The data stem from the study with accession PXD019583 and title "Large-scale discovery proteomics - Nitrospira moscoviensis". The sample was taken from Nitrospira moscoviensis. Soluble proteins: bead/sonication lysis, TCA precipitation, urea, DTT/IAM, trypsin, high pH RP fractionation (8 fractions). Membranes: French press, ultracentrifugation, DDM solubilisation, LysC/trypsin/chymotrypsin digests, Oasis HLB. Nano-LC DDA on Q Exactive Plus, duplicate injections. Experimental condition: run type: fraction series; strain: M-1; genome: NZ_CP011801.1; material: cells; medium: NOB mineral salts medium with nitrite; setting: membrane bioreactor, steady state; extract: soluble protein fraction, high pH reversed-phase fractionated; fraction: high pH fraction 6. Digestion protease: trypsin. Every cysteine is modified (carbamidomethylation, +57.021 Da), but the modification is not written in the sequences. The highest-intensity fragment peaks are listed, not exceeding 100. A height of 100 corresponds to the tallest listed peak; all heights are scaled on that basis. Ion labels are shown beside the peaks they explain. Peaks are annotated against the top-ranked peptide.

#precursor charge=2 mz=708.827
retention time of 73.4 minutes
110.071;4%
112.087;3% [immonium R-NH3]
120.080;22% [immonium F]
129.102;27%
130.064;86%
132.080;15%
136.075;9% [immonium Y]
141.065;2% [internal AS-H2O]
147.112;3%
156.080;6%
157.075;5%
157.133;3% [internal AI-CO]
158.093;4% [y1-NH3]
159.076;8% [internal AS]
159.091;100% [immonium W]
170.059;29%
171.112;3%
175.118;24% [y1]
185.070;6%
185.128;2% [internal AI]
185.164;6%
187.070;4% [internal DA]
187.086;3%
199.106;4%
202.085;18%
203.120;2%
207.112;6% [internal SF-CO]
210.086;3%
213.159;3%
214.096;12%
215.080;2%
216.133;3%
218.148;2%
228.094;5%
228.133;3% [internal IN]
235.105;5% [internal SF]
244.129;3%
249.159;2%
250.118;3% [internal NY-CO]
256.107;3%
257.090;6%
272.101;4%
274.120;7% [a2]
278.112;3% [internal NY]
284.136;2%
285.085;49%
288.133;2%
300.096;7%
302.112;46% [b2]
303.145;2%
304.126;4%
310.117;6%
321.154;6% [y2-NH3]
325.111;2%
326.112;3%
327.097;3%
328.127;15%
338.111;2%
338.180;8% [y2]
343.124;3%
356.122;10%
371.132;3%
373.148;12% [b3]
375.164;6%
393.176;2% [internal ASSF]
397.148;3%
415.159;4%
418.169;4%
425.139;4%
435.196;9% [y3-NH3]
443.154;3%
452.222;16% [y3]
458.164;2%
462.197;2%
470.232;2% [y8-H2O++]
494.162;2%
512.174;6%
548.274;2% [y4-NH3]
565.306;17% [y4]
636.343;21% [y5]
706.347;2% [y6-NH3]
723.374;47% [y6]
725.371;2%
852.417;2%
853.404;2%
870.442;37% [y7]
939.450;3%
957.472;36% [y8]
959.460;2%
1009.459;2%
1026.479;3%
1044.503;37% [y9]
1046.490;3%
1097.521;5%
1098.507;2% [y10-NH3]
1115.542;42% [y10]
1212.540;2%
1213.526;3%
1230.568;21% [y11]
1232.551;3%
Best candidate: WDASSFSAINYR, probability 99%
Intensity explained: 56%
Protein: Putative Vitamin B12 transporter BtuB (NITMOv2_1830, A0A0K2GBC1)
Residues: 209-220
Species: Nitrospira moscoviensis
Residues whose order the peaks leave open: none